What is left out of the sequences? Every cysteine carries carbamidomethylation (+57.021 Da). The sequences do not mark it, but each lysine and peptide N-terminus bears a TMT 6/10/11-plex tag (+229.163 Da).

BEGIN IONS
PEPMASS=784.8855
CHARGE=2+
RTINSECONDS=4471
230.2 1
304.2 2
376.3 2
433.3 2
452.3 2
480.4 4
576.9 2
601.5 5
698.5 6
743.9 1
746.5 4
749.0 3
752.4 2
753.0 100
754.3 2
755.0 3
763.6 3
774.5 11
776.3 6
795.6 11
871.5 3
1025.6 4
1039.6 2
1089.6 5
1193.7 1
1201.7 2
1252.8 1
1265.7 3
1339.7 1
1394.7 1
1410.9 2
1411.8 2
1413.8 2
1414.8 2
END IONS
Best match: SYPM(ox)FPAPEER
Match confidence: 99%
Formula: C68[13C]4H106N15[15N]O21S; Theoretical neutral mass: 1567.7544 Da; Cleavages seen: 7 of 10; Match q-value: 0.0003; Organism: Homo sapiens; Neutral mass: 1567.756 Da; Order not fixed by the main ion series: S1-Y2, P3-F5
Assigned peaks:
  304.2 y2
  433.3 y3
  452.3 a2
  480.4 b2
  601.5 y5
  698.5 y6
  871.5 b5
  1039.6 b7
  1089.6 y9
  1265.7 b9
  1394.7 b10

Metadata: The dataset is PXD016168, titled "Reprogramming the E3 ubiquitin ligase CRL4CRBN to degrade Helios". Sample species: Homo sapiens. The digesting enzyme was trypsin. For these measurements the instrument was Orbitrap Fusion Lumos and fragmentation was done by CID. Fragment masses are of low resolution, good to about 0.5 m/z.